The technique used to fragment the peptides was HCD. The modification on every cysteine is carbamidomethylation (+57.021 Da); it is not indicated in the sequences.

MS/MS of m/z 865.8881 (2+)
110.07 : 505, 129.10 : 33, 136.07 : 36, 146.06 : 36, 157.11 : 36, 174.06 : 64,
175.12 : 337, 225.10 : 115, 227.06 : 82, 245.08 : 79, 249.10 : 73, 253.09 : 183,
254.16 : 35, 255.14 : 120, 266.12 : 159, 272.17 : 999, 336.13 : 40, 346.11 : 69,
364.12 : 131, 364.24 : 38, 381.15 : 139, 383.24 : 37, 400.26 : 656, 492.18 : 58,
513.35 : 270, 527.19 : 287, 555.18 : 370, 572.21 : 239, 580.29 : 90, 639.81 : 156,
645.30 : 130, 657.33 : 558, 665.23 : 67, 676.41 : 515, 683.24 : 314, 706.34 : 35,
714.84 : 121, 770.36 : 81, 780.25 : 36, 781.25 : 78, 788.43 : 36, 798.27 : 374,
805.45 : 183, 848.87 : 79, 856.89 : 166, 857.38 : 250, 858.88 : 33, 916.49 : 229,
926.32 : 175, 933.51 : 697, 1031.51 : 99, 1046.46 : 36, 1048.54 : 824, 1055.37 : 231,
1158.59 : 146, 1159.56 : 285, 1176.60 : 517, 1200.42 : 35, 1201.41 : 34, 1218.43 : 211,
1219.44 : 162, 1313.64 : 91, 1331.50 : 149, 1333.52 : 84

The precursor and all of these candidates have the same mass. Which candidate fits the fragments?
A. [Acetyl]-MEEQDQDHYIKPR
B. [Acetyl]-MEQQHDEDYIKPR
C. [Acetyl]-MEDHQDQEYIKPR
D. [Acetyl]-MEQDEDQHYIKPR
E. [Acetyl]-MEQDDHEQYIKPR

Option C, [Acetyl]-MEDHQDQEYIKPR. Matches among the b and y ions: 10 for A, 10 for B, 20 for C, 10 for D and 12 for E.

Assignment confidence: 99%
Ions assigned: 110.07 (imm. H) | 136.07 (imm. Y) | 146.06 (a1+) | 157.11 (y1-H2O+) | 174.06 (b1+) | 175.12 (y1+) | 225.10 (int(DH-CO)) | 227.06 (int(ED-H2O)) | 245.08 (int(ED)) | 253.09 (int(DH)) | 254.16 (y2-H2O+) | 255.14 (y2-NH3+) | 266.12 (int(HQ)) | 272.17 (y2+) | 381.15 (int(DHQ)) | 383.24 (y3-NH3+) | 400.26 (y3+) | 513.35 (y4+) | 527.19 (a4+) | 555.18 (b4+) | 580.29 (y9-NH3++) | 657.33 (y10++) | 665.23 (b5-H2O+) | 676.41 (y5+) | 683.24 (b5+) | 714.84 (y11++) | 770.36 (y12-H2O++) | 780.25 (b6-H2O+) | 788.43 (y6-NH3+) | 798.27 (b6+) | 805.45 (y6+) | 856.89 (p-H2O++) | 857.38 (p-NH3++) | 916.49 (y7-NH3+) | 926.32 (b7+) | 933.51 (y7+) | 1031.51 (y8-NH3+) | 1048.54 (y8+) | 1055.37 (b8+) | 1158.59 (y9-H2O+) | 1159.56 (y9-NH3+) | 1176.60 (y9+) | 1200.42 (b9-H2O+) | 1201.41 (b9-NH3+) | 1218.43 (b9+) | 1313.64 (y10+) | 1331.50 (b10+)